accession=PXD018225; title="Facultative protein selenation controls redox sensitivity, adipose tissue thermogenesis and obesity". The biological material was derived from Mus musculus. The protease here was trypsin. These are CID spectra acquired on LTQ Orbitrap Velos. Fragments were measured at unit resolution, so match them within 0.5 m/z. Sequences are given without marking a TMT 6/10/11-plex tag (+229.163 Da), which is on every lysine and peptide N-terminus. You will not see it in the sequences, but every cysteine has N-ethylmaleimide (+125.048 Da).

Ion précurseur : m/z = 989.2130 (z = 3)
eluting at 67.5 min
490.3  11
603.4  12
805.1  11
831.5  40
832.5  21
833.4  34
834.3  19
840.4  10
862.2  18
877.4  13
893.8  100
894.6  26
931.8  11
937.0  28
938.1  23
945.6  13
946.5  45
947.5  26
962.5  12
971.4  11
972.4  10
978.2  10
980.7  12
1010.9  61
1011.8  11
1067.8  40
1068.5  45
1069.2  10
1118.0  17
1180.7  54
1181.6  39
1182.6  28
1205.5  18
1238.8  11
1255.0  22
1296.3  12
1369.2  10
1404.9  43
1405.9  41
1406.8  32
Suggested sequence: CVFELPAENAKPHDVEINK
Confidence in the match: 0.99
Chemical formula: C125[13C]12H216N29[15N]3O38S; Explained intensity: 58%; Order not fixed by the main ion series: F3-E4, L5-P6, A7-E8, A10-K11, P12-D14, N18-K19
Peak annotations: 490.3 [y2], 603.4 [y3], 805.1 [y10²⁺], 831.5 [y5], 832.5 [y5 iso1], 833.4 [b4], 834.3 [b4 iso1], 862.2 [y11²⁺], 893.8 [b11²⁺], 946.5 [y6 or b5], 962.5 [y13²⁺], 1010.9 [y14²⁺ or b13²⁺], 1068.5 [b14²⁺], 1118.0 [b15²⁺], 1180.7 [y8], 1181.6 [y8 iso1], 1205.5 [y17²⁺], 1238.8 [b17²⁺], 1255.0 [y18²⁺]